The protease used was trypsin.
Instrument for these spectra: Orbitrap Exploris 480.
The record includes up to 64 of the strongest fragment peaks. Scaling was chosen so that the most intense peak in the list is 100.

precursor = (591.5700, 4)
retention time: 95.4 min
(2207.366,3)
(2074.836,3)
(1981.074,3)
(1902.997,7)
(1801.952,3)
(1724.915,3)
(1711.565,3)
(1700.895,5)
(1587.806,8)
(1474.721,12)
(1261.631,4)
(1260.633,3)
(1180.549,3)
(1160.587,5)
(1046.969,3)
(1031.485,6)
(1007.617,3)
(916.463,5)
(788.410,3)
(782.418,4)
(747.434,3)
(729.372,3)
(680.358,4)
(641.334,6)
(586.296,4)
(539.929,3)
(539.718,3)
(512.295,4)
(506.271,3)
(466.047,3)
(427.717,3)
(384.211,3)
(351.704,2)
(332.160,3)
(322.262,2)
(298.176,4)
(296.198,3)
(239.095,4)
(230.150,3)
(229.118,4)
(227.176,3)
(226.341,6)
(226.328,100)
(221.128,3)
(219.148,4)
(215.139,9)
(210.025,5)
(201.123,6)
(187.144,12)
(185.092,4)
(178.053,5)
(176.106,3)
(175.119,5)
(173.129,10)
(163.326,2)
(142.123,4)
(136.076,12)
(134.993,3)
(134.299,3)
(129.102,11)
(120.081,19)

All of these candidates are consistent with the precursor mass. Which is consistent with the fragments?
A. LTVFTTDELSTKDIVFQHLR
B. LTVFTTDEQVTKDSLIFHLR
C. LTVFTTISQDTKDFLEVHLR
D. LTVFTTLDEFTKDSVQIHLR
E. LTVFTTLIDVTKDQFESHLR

Choice E (LTVFTTLIDVTKDQFESHLR).

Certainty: 99%
Labelled peaks:
m/z 175.119: y1+
m/z 512.295: y4+
m/z 641.334: y5+
m/z 788.410: y6+
m/z 916.463: y7+
m/z 1031.485: y8+
m/z 1260.633: y10+
m/z 680.358: y11++
m/z 1474.721: y12+
m/z 1587.806: y13+
m/z 1700.895: y14+
m/z 1801.952: y15+
m/z 1902.997: y16+
m/z 215.139: b2+
m/z 296.198: b3-H2O+
m/z 187.144: a2+
m/z 120.081: imm(F)
m/z 1261.631: y10+ 13C